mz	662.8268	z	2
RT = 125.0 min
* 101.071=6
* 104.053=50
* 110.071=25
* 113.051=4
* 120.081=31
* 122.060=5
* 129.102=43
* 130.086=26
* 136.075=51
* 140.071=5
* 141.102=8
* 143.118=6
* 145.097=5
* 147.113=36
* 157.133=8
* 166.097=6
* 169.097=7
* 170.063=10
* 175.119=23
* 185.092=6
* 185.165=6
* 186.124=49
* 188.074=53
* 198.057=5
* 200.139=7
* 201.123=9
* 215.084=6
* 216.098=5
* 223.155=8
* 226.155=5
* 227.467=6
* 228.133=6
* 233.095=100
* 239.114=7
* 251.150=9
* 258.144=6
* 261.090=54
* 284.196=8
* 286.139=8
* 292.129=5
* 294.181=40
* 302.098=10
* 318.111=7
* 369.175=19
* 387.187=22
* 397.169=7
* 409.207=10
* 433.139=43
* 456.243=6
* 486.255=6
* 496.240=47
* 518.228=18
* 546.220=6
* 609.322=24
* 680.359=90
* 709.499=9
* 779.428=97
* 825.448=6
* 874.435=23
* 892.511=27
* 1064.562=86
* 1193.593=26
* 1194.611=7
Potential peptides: {"MEGDIVALSDFK": 0.99}
PTMs: none; Elemental formula: C58H93N13O20S; Calculated monoisotopic mass: 1323.6381 Da; Precursor error: +0.7 ppm; Bonds covered: 11 of 11; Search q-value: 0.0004; Measured neutral mass: 1323.639 Da; Residues whose order the peaks leave open: none
What each peak is:
y1	147.113
y2	294.181
y3	409.207
y4	496.240
y5	609.322
y6	680.359
y7	779.428
y8	892.511
y10	1064.562
y11	1193.593
b2	261.090
b3	318.111
b4	433.139
b5	546.220
y1-H2O	129.102
y1-NH3	130.086
a2	233.095
a5	518.228
LS internal	201.123
IVA internal	284.196
GDI internal	286.139
EGD internal	302.098
ALSD internal	387.187
imm M	104.053
imm F	120.081

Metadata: Recorded for this sample: organism: microbial mat metagenome (Epsilon- and Gammaproteobacteria); material: filamentous microbial biofilm; setting: shallow-water marine gas vent, about 3 m depth; extract: total protein, Laemmli buffer and urea, in-gel trypsin digest; method: label-free nanoLC-MS/MS, C18, Q Exactive HF, data-dependent acquisition. Digestion enzyme: trypsin.